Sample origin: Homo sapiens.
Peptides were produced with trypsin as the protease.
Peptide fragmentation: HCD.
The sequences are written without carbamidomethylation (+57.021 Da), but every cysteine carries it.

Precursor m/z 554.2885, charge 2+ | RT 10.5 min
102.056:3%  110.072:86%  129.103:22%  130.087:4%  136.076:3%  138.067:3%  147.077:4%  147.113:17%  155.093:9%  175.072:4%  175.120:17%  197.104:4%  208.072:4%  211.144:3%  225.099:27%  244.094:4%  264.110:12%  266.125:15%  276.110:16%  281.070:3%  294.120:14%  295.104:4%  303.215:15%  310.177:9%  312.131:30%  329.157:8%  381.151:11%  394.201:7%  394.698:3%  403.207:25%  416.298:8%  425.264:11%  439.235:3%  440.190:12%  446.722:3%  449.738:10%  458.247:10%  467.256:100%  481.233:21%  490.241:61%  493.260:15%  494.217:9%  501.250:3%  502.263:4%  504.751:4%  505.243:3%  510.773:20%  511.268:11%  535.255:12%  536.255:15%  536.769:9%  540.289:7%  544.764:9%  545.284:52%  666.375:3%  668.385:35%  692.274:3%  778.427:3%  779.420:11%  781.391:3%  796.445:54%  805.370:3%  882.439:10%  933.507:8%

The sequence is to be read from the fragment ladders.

With m/z 554.2885 and charge 2+, the precursor has a neutral mass of 1106.562 Da.

y ions, from the C-terminus, starting at water plus a proton (19.018):
y1 147.113: +128.095 = K
y2 303.215: +156.102 = R
y3 416.298: +113.083 = L/I
y5 668.385: +252.087 = a gap (could be D + H, in either order)
y6 796.445: +128.060 = Q
y7 933.507: +137.062 = H
Remaining mass between the last y ion and MH+: 174.06 = a gap consistent with S + S

b series (read from the N-terminus; start 1.007, a proton):
b2 175.072: +174.065 = a gap consistent with S + S
b3 312.131: +137.059 = H
b4 440.190: +128.059 = Q
b6 692.274: +252.084 = a gap (could be D + H, in either order)
b7 805.370: +113.096 = L/I
Last b ion to whole peptide (MH+, less water): 284.19 = a gap (could be K + R, in either order)

Together the steps give {174.065}HQ{252.084}LRK, with each open stretch written as its mass. L stands for leucine or isoleucine, which have the same mass.

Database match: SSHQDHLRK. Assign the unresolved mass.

174.065 = SS (calculated 174.064)
252.084 = DH (calculated 252.086)
Total: 1106.558 Da calculated, 1106.562 Da from the precursor.

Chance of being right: 0.99
Peak labels: imm. H = 110.072; y1-H2O = 129.103; y1-NH3 = 130.087; a2 = 147.077; y1 = 147.113; b2 = 175.072; SH-CO internal = 197.104; SH internal = 225.099; QD internal = 244.094; HQ internal = 266.125; b3-H2O = 294.120; y2 = 303.215; b3 = 312.131; HQD internal = 381.151; y3 = 416.298; b4 = 440.190; y7-H2O++ = 458.247; y7++ = 467.256; b8++ = 481.233; y8-NH3++ = 502.263; y8++ = 510.773; parent-H2O++ = 545.284; y5 = 668.385; b6 = 692.274; y6-H2O = 778.427; y6-NH3 = 779.420; y6 = 796.445; b7 = 805.370; y7 = 933.507